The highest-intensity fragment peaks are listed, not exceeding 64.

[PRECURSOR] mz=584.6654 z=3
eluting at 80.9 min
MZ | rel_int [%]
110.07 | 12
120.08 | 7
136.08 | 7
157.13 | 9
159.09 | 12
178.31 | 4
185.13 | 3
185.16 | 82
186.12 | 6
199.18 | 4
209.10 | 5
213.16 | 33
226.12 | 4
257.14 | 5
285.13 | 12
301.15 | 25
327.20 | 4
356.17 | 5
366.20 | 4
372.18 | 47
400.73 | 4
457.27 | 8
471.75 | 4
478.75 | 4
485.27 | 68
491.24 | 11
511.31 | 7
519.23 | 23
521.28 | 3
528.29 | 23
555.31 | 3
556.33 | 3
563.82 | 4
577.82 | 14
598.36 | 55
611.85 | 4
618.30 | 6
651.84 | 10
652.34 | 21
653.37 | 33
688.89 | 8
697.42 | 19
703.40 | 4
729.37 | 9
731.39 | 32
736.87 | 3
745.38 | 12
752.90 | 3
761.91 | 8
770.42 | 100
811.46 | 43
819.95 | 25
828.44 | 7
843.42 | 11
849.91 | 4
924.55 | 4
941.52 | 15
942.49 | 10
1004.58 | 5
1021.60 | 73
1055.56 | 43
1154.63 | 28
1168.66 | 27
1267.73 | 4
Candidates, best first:
1) LVYAHFPINVIIAGD[Dehydrated]K | probable
Mods: dehydration on D15; Chemical formula: C85H130N20O20; Matched intensity: 85%; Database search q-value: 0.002; Precursor neutral mass: 1750.974 Da; Residues the ladder does not order: G14-K16
Fragment ions:
Imm-H: 110.07
Imm-F: 120.08
Imm-Y: 136.08
int(IA-CO): 157.13
int(IA): 185.13
a2: 185.16
int(AH): 209.10
b2: 213.16
y2-H2O: 226.12
int(HF-CO): 257.14
int(HF): 285.13
y3: 301.15
int(INV): 327.20
int(AHF): 356.17
b6^2: 366.20
y4: 372.18
y5: 485.27
y10^2: 511.31
int(YAHF): 519.23
b9^2: 528.29
b10^2: 577.82
y6: 598.36
y12^2: 653.37
y13^2: 688.89
y7: 697.42
a6: 703.40
b6: 731.39
y14-NH3^2: 761.91
y14^2: 770.42
y8: 811.46
y15^2: 819.95
b7: 828.44
y9: 924.55
b8: 941.52
y10-NH3: 1004.58
y10: 1021.60
b9: 1055.56
b10: 1154.63
y11: 1168.66
b11: 1267.73

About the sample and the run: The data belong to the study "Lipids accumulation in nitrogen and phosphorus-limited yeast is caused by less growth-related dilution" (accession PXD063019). The study covers Yarrowia lipolytica and Rhodotorula toruloides. Conditions of this sample: strain: IFO0880; material: cells; method: label-free data-dependent acquisition, Orbitrap Fusion Lumos. The protease used was trypsin. Acquired with HCD fragmentation.